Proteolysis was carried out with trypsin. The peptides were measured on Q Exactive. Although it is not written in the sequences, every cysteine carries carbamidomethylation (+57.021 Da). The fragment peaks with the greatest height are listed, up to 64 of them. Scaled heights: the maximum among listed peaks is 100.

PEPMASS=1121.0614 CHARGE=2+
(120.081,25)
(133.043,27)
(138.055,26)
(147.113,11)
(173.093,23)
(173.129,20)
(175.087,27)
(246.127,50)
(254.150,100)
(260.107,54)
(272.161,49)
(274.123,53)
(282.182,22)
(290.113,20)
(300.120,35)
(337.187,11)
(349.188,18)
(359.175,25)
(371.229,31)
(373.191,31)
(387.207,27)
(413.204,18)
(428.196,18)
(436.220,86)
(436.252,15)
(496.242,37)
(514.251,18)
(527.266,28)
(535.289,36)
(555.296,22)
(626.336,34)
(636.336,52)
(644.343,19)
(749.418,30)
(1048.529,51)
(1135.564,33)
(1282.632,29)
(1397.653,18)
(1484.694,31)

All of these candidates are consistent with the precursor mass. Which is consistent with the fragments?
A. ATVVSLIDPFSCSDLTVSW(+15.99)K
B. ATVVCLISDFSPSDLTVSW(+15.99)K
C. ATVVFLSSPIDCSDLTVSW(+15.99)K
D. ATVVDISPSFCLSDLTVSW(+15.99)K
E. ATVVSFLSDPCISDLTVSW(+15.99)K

Selected: B, ATVVCLISDFSPSDLTVSW(+15.99)K.

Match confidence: fairly confident, 90%
Peak assignments:
120.081,immonium F
133.043,immonium C(cam)
147.113,y1
173.093,b2
246.127,CL-CO internal
254.150,b3-H2O
260.107,VC internal
272.161,b3
274.123,CL internal
290.113,SW(+15.99) internal
300.120,PSD internal
349.188,y2
359.175,VVC internal
371.229,b4
373.191,VCL internal
387.207,CLI internal
413.204,PSDL internal
436.220,y3
514.251,PSDLT internal
535.289,y4
626.336,b6-H2O
636.336,y5
644.343,b6
749.418,y6
1048.529,y9
1135.564,y10
1282.632,y11
1397.653,y12
1484.694,y13